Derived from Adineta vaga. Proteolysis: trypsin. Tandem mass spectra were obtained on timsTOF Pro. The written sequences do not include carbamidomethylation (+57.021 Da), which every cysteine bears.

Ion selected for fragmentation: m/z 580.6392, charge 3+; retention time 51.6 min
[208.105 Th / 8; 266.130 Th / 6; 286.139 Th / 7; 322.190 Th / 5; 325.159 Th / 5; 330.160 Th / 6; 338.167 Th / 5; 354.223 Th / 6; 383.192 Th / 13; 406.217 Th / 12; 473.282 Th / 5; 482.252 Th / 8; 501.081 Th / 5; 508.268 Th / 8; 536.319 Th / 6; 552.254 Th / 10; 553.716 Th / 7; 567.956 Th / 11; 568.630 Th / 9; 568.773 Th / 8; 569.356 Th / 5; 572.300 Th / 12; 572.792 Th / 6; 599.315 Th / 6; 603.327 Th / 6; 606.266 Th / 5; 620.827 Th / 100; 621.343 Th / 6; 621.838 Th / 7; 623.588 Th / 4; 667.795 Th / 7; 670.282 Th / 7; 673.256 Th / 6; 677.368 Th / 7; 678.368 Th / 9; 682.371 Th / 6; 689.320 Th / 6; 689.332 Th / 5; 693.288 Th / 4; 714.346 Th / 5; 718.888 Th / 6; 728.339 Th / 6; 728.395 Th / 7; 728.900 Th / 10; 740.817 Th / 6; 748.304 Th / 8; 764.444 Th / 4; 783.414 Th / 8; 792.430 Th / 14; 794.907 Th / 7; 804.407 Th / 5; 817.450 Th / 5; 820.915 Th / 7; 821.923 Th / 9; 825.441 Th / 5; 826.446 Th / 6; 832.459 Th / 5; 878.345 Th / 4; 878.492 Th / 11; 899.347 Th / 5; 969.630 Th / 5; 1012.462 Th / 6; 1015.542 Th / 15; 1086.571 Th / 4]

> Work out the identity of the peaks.
536.32 -> y4 | 1015.54 -> y8 | 508.27 -> y8 2+ | 1086.57 -> y9 | 572.30 -> y10 2+ | 620.83 -> y11 2+ | 677.37 -> y12 2+ | 820.92 -> y15 2+ | 286.14 -> b3 | 718.89 -> y13-H2O 2+ | 606.27 -> int(PGAHDQ)

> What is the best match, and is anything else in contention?
VGETIPGAHDQVIFTR 0.99

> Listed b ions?
b3.

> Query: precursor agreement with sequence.
The m/z should be 580.6407 in theory, so the error is -2.6 ppm.

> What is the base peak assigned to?
m/z 620.827 is assigned as y11 2+, that is, the last 11 residues (PGAHDQVIFTR), charge 2+.

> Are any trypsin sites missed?
No missed cleavages.